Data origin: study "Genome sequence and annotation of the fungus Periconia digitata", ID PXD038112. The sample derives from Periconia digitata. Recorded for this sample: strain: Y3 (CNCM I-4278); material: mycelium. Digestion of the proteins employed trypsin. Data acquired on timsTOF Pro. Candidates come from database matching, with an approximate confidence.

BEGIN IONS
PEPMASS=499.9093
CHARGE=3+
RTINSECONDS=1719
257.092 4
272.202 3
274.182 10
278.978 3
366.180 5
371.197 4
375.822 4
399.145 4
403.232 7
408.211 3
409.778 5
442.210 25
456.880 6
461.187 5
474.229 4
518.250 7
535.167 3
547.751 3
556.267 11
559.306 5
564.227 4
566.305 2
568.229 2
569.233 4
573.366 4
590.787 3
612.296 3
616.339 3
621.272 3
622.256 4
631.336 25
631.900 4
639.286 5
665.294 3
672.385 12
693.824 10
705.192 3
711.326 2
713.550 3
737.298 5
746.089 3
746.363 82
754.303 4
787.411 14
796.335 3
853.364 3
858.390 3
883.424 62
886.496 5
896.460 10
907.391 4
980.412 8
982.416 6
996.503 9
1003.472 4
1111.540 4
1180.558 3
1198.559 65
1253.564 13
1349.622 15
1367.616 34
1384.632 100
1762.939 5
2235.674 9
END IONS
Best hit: IWSDIHDLDEVR
P(correct): 0.99
Precursor mass error: -13.3 ppm
Explained intensity: 65%
Taxon: Periconia digitata
Order not fixed by the main ion series: V11-R12
Marked peaks: 274.182 = y2, 403.232 = y3, 518.250 = y4, 631.336 = y5, 746.363 = y6, 883.424 = y7, 442.210 = y7^2, 996.503 = y8, 1111.540 = y9, 556.267 = y9^2, 1198.559 = y10, 1384.632 = y11, 547.751 = y9-NH3^2, 1180.558 = y10-H2O, 590.787 = y10-H2O^2, 1367.616 = y11-NH3